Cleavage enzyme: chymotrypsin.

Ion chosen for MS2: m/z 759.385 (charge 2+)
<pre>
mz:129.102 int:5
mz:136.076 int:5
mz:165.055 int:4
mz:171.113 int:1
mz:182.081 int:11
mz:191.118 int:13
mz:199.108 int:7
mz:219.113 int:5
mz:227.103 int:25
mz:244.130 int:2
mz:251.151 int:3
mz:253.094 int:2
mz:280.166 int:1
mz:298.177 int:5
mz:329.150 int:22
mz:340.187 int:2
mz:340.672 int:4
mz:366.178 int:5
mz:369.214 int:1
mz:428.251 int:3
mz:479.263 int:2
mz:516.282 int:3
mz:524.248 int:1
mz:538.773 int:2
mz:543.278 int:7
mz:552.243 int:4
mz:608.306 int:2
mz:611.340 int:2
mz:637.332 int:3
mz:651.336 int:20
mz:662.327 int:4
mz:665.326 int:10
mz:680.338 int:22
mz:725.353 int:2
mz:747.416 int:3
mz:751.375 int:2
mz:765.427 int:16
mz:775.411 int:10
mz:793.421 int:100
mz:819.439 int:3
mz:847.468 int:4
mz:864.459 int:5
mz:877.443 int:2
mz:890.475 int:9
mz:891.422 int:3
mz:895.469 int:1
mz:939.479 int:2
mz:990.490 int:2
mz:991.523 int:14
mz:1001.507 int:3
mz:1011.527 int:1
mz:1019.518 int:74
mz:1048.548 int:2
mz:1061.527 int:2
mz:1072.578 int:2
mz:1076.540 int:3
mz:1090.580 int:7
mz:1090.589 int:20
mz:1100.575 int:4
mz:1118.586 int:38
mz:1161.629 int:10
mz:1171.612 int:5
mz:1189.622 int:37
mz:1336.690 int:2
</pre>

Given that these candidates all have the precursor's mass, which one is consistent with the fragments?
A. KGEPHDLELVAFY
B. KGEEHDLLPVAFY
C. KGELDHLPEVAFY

C, i.e. KGELDHLPEVAFY. Matches (b and y ions) = 6 for A, 6 for B and 13 for C.

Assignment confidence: 99%
Fragment matches:
  182.081 y1+
  329.150 y2+
  725.353 y6+
  428.251 b4+
  543.278 b5+
  680.338 b6+
  340.672 b6++
  793.421 b7+
  890.475 b8+
  1019.518 b9+
  1118.586 b10+
  1189.622 b11+
  1336.690 b12+
  662.327 b6-H2O+
  775.411 b7-H2O+
  1001.507 b9-H2O+
  1100.575 b10-H2O+
  1171.612 b11-H2O+
  765.427 a7+
  991.523 a9+
  1090.589 a10+
  1161.629 a11+
  171.113 int. VA
  191.118 int. AF-CO
  199.108 int. PE-CO
  219.113 int. AF
  227.103 int. PE
  251.151 int. HL
  253.094 int. DH
  340.187 int. LPE
  366.178 int. LDH
  479.263 int. LDHL
  136.076 Y immonium